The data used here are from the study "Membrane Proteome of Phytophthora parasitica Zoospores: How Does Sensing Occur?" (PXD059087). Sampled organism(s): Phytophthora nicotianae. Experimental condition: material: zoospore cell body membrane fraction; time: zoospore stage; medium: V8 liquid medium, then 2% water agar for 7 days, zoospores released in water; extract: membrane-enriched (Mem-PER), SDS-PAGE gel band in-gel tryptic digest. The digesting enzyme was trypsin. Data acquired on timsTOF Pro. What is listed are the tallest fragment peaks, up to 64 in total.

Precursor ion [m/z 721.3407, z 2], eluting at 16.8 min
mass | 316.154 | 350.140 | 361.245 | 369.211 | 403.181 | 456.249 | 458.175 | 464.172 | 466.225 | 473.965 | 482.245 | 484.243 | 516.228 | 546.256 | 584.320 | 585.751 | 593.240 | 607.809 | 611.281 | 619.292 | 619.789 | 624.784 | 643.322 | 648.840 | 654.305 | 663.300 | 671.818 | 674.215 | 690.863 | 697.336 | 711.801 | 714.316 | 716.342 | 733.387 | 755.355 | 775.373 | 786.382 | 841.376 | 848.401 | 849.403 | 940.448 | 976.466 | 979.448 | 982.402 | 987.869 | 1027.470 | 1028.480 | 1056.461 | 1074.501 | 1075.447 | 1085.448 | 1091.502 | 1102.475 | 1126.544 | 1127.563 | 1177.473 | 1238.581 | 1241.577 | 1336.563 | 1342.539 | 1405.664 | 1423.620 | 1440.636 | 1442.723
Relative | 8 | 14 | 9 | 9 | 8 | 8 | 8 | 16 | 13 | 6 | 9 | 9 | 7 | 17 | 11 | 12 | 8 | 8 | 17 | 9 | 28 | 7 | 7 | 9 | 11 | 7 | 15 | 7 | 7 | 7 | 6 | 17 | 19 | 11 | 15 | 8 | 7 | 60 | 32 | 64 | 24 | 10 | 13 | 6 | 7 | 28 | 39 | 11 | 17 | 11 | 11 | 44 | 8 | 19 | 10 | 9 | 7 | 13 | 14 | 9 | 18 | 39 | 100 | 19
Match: VTDVSVDAESTYR (0.99)
Calculated mass: 1440.6733 Da; Error: -4.4 ppm; Explained intensity: 20%; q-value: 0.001
Peak assignments: 841.376 is y7+; 1027.470 is y9+; 940.448 is y8+; 1126.544 is y10+; 716.342 is b7+; 671.818 is y12++; 1241.577 is y11+; 484.243 is b5-H2O+; 316.154 is b3+; 663.300 is y12-NH3++